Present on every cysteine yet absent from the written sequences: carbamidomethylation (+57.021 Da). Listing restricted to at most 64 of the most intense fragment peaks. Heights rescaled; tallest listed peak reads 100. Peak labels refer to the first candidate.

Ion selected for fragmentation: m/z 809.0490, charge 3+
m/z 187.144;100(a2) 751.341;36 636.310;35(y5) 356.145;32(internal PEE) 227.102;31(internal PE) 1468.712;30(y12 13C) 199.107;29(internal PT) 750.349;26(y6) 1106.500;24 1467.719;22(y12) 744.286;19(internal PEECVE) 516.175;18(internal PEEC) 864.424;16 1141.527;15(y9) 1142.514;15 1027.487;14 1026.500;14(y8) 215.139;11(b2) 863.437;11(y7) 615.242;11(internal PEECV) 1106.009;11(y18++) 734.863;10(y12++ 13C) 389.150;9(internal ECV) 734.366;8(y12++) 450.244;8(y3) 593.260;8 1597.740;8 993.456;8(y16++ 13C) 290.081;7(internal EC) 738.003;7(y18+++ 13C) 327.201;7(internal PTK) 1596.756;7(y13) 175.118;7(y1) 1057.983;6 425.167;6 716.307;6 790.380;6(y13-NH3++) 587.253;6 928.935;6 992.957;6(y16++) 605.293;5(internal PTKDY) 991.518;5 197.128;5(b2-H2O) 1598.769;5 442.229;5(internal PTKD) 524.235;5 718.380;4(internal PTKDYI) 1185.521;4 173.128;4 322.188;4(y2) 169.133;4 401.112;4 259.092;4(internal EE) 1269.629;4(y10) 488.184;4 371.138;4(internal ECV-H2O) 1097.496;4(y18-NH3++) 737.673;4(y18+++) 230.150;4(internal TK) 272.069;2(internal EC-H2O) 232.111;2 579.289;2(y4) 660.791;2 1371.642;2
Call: TIPEECVEPTKDYINGEQFR (very high, 99%)
Modifications: only the fixed ones; Elemental formula: C105H161N27O37S; Explained intensity: 74%; Cleavages seen: 14 of 19; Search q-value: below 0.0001

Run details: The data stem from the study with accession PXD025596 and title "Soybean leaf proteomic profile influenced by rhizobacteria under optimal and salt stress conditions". In terms of species, the sample is from Glycine max. Sample conditions: material: leaf; setting: growth chamber, vermiculite; time: 28 days after planting. Digestion protease: trypsin. Acquisition instrument: Q Exactive HF.